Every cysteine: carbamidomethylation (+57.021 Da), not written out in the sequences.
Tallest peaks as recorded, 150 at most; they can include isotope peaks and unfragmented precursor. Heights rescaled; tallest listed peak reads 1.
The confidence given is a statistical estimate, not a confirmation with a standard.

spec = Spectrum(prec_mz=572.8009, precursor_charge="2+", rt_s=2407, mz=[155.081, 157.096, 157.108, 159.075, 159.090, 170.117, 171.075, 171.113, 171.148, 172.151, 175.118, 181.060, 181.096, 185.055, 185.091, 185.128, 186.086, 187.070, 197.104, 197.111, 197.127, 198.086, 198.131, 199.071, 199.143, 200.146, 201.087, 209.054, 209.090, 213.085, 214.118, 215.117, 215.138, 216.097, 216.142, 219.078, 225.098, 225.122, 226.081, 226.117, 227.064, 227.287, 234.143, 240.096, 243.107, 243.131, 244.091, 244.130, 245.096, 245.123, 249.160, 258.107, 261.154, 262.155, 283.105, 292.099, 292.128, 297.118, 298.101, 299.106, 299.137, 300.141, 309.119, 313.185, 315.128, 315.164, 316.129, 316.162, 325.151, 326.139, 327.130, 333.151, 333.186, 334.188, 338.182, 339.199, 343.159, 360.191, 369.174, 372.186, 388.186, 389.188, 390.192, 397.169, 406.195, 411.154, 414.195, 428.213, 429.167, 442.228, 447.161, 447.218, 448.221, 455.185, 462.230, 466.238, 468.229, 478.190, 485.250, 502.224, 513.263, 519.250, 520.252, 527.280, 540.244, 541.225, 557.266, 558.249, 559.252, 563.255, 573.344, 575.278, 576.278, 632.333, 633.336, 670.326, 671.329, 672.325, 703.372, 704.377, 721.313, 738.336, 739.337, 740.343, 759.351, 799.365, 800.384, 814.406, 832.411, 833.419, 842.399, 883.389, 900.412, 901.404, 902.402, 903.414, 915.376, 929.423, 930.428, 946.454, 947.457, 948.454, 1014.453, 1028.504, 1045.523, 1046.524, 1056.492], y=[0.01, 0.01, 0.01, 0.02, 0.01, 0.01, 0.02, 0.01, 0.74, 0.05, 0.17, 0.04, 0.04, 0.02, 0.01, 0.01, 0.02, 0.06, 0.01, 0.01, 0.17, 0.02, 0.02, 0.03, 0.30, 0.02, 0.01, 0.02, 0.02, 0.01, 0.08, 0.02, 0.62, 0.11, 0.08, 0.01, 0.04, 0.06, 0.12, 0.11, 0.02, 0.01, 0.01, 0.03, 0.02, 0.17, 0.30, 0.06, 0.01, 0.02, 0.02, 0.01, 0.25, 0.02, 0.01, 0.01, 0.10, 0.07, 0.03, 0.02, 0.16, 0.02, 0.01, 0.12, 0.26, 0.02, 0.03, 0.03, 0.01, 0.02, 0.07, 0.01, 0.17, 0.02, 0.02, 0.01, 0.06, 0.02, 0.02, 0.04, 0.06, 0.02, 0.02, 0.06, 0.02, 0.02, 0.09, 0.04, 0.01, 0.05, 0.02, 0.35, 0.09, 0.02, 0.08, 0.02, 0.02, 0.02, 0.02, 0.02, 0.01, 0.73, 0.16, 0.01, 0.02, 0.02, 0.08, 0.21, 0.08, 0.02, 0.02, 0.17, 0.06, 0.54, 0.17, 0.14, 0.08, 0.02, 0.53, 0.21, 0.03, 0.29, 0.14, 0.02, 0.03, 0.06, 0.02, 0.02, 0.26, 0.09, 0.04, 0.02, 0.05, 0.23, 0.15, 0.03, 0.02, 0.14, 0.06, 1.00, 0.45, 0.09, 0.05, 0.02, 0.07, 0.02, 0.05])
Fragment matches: y9 = 946.454, a2 = 171.148, y5 = 519.250, y6 = 632.333, y7 = 703.372, y9 isotope = 947.457, int NE = 244.091, b2 = 199.143, int NEA = 315.128, y8 = 832.411, y7 isotope = 704.377, y6 isotope = 633.336, y1 = 175.118, y3 = 333.186, y5 isotope = 520.252, y9-NH3 = 929.423, int NE-H2O = 226.081, b3 = 313.185, int NE-CO = 216.097, y8 isotope = 833.419, y9 2nd isotope = 948.454, int VNEA = 414.195, int VN = 214.118, y4 = 462.230, y10 = 1045.523, int NEA-H2O = 297.118, int GE = 187.070, y9-NH3 isotope = 930.428, int VNE = 343.159, a2 isotope = 172.151, b4 = 442.228, int NEAL = 428.213, int GEA-H2O = 240.096, int NEA isotope = 316.129, y3-NH3 = 316.162, b2 isotope = 200.146, y2-NH3 = 245.123, y10-NH3 = 1028.504, y8-H2O = 814.406, int AS = 159.075, y3 isotope = 334.188, y10 isotope = 1046.524, y5-NH3 = 502.224, int NE isotope = 245.096, b5 = 513.263, int GEA = 258.107, int LG = 171.113, int VNE-H2O = 325.151, int EA = 201.087, int AL = 185.128, y1-H2O = 157.108
Proposed peptide: VVNEALGEASR 0.99
Formula: C47H81N15O18
Calculated monoisotopic mass: 1143.5884 Da
Intensity explained: 58%
Backbone bonds with an ion: 9 of 10
Measured neutral mass: 1143.587 Da
Stretches of unproven order: A9-S10

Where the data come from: Proteins were digested with trypsin. Which instrument? Q Exactive.